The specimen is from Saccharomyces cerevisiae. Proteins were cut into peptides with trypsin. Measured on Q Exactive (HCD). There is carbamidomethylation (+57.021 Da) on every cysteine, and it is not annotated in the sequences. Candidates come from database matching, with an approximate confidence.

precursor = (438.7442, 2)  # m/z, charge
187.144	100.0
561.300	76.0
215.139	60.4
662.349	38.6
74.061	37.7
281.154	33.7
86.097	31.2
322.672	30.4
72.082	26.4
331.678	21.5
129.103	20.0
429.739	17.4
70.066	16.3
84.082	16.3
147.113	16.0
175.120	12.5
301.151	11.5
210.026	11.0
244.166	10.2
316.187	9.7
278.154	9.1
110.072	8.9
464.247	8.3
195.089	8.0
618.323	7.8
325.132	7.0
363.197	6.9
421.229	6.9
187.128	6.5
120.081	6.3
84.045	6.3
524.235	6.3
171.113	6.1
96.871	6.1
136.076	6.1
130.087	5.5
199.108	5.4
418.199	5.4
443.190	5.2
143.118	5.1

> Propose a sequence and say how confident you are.
TLTPTSTR
Confidence in the match: 99%
Not ruled out: none in contention

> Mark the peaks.
70.066 Imm-P, 74.061 a1, 86.097 Imm-L/I, 171.113 int. TP-CO, 175.120 y1, 187.144 a2, 199.108 int. TP, 215.139 b2, 281.154 y5²⁺, 316.187 b3, 322.672 y6-H2O²⁺, 331.678 y6²⁺, 363.197 y3, 429.739 precursor-H2O²⁺, 464.247 y4, 561.300 y5, 662.349 y6

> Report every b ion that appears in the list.
b2 and b3.

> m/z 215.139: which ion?
What appears at m/z 215.139 is b2, namely the first 2 residues (TL), charge 1+.